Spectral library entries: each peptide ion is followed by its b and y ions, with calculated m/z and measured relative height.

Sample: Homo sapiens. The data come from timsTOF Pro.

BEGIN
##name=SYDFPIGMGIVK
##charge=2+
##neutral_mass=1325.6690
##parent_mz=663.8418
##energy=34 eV
m/z	intensidade	atribuição
251.103	728	b2
366.130	506	b3
513.198	633	b4
547.327	329	y5
604.349	607	y6
610.251	715	b5
717.433	588	y7
814.486	1000	y8
961.554	778	y9
1076.581	304	y10
END

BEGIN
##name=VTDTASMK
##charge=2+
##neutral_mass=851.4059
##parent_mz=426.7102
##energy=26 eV
m/z	intensidade	atribuição
278.153	444	y2
365.185	301	y3
417.198	602	b4
537.270	326	y5
652.297	1000	y6
753.345	832	y7
END

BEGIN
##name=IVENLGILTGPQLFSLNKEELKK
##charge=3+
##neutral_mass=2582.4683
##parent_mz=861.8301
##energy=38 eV
m/z	intensidade	atribuição
342.202	761	b3
388.292	710	y3
456.245	1000	b4
517.334	478	y4
569.329	522	b5
626.351	609	b6
646.377	522	y5
739.435	435	b7
787.451	841	y13(2+)
815.962	855	y14(2+)
852.519	370	b8
866.486	725	y15(2+)
923.028	623	y16(2+)
979.570	855	y17(2+)
1001.599	94	y8
1008.080	681	y18(2+)
1064.622	572	y19(2+)
1121.644	826	y20(2+)
1186.165	572	y21(2+)
1235.699	478	y10
END

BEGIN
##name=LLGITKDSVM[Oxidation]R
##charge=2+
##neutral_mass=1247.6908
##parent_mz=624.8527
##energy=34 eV
m/z	intensidade	atribuição
227.175	1000	b2
284.197	961	b3
397.281	612	b4
852.424	512	y7
965.508	520	y8
1022.530	1000	y9
1135.614	520	y10
END

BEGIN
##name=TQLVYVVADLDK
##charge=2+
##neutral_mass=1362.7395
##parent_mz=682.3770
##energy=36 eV
m/z	intensidade	atribuição
230.114	450	b2
343.198	183	b3
375.224	408	y3
442.266	471	b4
490.251	403	y4
561.288	623	y5
605.329	403	b5
660.356	1000	y6
759.425	356	y7
922.488	592	y8
1021.556	204	y9
1134.641	278	y10
1262.699	188	y11
END

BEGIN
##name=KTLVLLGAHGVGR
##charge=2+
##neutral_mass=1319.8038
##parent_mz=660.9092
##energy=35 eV
m/z	intensidade	atribuição
388.230	386	y4
525.289	639	y5
555.386	449	b5
596.326	861	y6
653.348	1000	y7
668.471	120	b6
725.492	139	b7
766.432	437	y8
796.529	557	b8
879.516	348	y9
978.584	380	y10
1091.668	392	y11
END

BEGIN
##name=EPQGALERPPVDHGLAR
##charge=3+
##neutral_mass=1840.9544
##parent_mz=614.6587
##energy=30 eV
m/z	intensidade	atribuição
416.262	536	y4
432.738	719	y8(2+)
481.264	909	y9(2+)
553.320	536	y5
623.836	1000	y11(2+)
668.347	431	y6
680.378	131	y12(2+)
713.857	967	b13(2+)
715.897	804	y13(2+)
744.408	856	y14(2+)
808.437	712	y15(2+)
864.469	542	y8
961.521	490	y9
END